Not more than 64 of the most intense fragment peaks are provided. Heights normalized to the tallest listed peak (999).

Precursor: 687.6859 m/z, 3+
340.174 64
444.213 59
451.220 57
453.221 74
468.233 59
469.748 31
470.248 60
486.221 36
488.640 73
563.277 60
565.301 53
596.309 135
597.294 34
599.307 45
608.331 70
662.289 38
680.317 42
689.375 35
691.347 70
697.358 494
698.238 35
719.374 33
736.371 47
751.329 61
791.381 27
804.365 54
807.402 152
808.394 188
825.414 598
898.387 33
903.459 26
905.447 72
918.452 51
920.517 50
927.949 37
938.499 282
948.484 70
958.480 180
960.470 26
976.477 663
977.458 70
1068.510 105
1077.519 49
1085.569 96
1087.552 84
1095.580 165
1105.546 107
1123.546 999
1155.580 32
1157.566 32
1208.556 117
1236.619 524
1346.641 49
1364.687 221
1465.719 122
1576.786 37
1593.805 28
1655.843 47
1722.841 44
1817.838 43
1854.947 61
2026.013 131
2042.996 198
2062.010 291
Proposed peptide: PKPHSEAGTAFIQTQQLHA
Est. probability: 0.85
Modifications: none; Formula: C91H141N27O28; Explained intensity: 67%; Cleavages seen: 8 of 18; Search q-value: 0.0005; Taxon: Mus musculus; Measured neutral mass: 2060.036 Da
What each peak is: {"340.174": "y6-H2O²⁺", "444.213": "b9-H2O²⁺", "451.220": "y4-NH3", "453.221": "b9²⁺", "469.748": "y8²⁺", "596.309": "y5", "697.358": "y6", "807.402": "y7-H2O", "808.394": "y7-NH3", "825.414": "y7", "905.447": "b9", "918.452": "y17²⁺", "938.499": "y8", "948.484": "a10", "958.480": "b10-H2O", "976.477": "b10", "1085.569": "y9", "1105.546": "b11-H2O", "1123.546": "b11", "1236.619": "b12", "1364.687": "b13", "1465.719": "b14", "1576.786": "b15-NH3", "1593.805": "b15"}

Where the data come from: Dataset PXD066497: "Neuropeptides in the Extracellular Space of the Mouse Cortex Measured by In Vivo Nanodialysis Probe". The sample was taken from Mus musculus. Protease treatment was omitted before the peptides were measured. Run on timsTOF Pro.